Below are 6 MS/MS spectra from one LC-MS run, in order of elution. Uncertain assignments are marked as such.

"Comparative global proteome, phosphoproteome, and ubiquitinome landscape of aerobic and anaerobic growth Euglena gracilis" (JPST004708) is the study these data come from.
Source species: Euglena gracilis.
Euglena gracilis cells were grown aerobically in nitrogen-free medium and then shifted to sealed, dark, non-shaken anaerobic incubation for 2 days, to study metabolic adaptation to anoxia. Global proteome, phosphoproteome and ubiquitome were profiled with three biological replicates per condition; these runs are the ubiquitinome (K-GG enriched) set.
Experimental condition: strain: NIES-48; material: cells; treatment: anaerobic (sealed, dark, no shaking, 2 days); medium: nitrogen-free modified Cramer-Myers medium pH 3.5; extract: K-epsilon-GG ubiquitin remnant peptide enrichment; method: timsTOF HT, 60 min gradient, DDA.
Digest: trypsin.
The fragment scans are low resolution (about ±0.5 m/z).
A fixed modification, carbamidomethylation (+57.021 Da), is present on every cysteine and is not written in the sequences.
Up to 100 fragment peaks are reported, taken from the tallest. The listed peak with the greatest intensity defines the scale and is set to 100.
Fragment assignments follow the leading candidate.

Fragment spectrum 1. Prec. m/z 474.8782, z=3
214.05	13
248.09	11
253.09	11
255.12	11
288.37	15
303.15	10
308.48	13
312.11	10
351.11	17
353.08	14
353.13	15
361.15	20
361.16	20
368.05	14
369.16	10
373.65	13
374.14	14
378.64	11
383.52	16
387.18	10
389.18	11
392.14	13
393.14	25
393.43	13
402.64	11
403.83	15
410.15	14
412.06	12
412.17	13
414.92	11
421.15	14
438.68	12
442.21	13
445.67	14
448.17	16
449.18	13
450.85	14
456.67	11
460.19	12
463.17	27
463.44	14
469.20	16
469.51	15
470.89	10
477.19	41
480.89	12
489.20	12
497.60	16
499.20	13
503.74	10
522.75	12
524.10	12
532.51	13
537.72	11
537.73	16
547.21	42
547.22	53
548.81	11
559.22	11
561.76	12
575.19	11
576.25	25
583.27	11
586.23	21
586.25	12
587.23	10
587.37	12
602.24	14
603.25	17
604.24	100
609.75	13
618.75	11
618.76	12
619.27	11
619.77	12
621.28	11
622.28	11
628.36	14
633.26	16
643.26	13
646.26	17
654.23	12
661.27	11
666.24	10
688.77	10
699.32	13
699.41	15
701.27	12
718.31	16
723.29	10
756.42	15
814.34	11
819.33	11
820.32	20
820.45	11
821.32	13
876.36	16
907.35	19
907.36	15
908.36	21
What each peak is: 361.15 [y3]; 547.22 [y5]; 604.24 [y6]; 353.13 [y7^2+]; 820.32 [y8]; 907.35 [y9]; 618.76 [y11^2+]; 603.25 [b4]; 718.31 [b5]; 819.33 [b6]; 410.15 [b6^2+]; 876.36 [b7]; 438.68 [b7^2+]; 499.20 [b3-17]; 701.27 [b5-17]; 586.23 [b4-17 or y6-18]
Peptide call: WSK[+114.0429]SDTGADGER (probable)
Chemical formula: C57H87N19O24
From protein: Elongation factor 2 (EF2, Q9M655)
Precursor neutral mass: 1421.613 Da
Order not shown by the fragments: S2-K3, A8-D9, G10-R12

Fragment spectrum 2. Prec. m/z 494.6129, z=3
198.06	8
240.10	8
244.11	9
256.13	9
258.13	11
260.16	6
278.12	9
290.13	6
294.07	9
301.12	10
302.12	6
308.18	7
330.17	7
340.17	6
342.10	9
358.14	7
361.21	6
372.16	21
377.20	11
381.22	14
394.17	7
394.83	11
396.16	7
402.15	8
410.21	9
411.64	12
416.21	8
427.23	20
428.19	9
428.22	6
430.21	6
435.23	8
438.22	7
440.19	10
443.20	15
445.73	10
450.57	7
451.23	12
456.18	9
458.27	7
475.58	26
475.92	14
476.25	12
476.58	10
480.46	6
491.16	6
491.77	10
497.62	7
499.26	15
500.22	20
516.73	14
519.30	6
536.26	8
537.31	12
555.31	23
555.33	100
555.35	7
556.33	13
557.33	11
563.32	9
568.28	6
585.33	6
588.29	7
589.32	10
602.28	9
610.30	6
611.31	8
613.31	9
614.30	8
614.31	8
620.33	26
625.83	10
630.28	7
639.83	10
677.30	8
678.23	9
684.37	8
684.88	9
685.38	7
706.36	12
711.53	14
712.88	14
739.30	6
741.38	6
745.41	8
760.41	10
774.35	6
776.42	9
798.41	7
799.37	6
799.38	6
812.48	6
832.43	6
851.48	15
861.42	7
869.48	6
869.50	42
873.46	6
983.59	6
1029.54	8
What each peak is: 260.16 [y2]; 361.21 [y3]; 458.27 [y4]; 555.33 [y5]; 812.48 [y7]; 869.50 [y8]; 435.23 [y8^2+]; 491.77 [y9^2+]; 563.32 [y11^2+]; 620.33 [y12^2+]; 358.14 [b2]; 500.22 [b4]; 613.31 [b5]; 537.31 [y5-18]; 340.17 [b2-18]; 330.17 [a2]
Peptide call: K[+114.0429]DAALGEKPPTIK (secure)
Chemical formula: C65H112N18O21
From protein: 40S small subunit ribosomal protein uS19 (A0A7L5NXX2)
Precursor neutral mass: 1480.817 Da
Order not shown by the fragments: E7-K8, I12-K13

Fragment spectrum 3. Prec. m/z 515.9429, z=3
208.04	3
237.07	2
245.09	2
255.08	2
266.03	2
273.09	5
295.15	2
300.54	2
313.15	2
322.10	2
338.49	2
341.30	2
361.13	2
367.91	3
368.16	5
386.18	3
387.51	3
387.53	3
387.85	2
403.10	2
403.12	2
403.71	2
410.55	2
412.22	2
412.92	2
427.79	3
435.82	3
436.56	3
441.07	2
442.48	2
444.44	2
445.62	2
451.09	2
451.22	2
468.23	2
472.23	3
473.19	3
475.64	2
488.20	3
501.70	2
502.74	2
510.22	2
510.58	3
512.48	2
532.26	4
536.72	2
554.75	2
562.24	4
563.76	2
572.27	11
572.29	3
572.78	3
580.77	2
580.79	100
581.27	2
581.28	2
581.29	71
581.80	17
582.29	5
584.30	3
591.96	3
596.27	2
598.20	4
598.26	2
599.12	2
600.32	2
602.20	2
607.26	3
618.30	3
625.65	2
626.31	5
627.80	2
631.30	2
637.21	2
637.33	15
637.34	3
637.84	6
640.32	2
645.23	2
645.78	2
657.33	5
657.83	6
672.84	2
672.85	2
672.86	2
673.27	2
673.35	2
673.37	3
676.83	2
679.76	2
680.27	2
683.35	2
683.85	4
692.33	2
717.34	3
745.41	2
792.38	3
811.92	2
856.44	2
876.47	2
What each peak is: nothing assigned
Peptide call: none found
Precursor neutral mass: 1544.807 Da

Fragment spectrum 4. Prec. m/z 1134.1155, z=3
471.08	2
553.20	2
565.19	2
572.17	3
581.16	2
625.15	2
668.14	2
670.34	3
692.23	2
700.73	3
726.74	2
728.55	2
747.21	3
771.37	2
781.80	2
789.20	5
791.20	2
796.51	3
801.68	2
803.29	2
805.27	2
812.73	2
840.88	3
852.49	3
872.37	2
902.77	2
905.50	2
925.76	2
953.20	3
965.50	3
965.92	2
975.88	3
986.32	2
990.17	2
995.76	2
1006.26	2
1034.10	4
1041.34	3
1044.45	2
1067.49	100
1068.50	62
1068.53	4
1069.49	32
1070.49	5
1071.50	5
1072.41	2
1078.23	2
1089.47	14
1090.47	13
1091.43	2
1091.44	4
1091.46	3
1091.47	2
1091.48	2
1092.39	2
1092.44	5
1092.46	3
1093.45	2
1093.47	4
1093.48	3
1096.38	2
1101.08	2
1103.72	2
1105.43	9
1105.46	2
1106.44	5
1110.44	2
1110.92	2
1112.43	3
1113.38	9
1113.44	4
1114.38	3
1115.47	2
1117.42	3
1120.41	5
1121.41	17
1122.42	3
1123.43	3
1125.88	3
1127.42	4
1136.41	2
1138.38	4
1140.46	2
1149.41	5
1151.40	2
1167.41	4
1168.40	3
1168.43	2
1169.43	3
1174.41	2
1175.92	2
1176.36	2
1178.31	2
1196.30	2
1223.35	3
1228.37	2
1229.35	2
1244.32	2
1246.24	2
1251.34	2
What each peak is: nothing assigned
Peptide call: unidentified
Precursor neutral mass: 3399.325 Da

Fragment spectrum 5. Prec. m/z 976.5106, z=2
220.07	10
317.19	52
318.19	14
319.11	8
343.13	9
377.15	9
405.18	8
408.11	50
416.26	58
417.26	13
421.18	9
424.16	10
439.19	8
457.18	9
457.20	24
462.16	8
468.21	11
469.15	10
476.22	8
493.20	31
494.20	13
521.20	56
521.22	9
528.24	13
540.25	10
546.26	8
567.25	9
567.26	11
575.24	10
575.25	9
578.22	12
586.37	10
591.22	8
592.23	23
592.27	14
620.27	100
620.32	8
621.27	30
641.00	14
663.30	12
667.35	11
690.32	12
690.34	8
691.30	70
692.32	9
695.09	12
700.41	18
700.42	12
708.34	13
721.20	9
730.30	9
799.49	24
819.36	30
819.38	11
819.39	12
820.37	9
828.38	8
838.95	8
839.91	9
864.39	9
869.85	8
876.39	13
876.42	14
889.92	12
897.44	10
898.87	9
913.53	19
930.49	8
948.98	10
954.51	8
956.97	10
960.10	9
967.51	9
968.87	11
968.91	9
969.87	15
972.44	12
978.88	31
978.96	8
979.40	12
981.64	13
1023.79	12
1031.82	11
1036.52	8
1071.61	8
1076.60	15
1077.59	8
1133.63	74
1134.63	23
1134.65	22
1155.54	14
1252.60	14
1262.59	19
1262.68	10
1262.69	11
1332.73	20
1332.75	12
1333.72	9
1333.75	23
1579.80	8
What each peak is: nothing assigned
Peptide call: unassigned
Precursor neutral mass: 1951.007 Da

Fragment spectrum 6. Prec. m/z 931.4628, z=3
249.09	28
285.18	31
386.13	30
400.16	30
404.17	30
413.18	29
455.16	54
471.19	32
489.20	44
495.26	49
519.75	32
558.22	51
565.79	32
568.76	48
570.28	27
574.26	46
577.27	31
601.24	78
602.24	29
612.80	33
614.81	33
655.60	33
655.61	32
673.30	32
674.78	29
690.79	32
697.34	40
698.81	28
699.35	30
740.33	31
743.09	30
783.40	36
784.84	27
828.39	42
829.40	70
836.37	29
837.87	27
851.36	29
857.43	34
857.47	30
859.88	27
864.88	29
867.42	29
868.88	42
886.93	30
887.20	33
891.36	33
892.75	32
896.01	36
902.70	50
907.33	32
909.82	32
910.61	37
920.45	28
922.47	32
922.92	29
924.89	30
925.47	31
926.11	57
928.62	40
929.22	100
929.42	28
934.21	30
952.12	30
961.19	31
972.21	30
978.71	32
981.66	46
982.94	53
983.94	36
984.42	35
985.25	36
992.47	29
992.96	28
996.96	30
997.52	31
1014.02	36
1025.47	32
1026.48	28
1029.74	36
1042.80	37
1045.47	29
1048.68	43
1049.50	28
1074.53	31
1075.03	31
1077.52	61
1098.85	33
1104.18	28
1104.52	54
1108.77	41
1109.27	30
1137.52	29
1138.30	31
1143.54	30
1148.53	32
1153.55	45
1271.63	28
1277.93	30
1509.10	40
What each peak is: 495.26 [y4]; 697.34 [y6]; 925.47 [y8]; 1153.55 [y10]; 829.40 [y14^2+]; 887.20 [y15^2+]; 1104.52 [y19^2+]; 857.43 [b9]; 1048.68 [b19^2+]; 992.47 [b18^2+ or a10]
Peptide call: APAFKATAVYDEEFVDIDLSDYKGK (favoured)
Precursor neutral mass: 2791.367 Da